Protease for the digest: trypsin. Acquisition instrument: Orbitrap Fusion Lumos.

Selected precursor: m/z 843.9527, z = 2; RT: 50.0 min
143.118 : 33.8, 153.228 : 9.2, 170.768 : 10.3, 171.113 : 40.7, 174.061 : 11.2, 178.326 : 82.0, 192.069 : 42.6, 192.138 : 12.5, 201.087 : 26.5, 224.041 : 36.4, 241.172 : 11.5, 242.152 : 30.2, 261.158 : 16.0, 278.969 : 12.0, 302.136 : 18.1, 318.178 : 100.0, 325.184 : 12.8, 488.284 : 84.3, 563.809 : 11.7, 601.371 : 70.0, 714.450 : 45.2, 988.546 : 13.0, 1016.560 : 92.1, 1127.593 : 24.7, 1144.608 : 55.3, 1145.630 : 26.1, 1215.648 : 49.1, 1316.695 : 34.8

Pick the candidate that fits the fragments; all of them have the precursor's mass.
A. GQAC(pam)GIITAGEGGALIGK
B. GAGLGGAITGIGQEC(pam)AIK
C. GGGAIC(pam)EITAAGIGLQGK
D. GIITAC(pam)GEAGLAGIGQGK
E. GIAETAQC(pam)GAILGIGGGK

The answer is E. Matching the b and y ions to the spectrum gives 0 for A, 0 for B, 0 for C, 1 for D and 11 for E.

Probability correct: 99%
Peak assignments:
* 143.118 = a(2)+
* 171.113 = b(2)+
* 201.087 = internal AE
* 242.152 = b(3)+
* 261.158 = y(3)+
* 302.136 = internal AET
* 318.178 = y(4)+
* 488.284 = y(6)+
* 601.371 = y(7)+
* 714.450 = y(8)+
* 1016.560 = y(11)+
* 1127.593 = y(12)-NH3+
* 1144.608 = y(12)+
* 1215.648 = y(13)+
* 1316.695 = y(14)+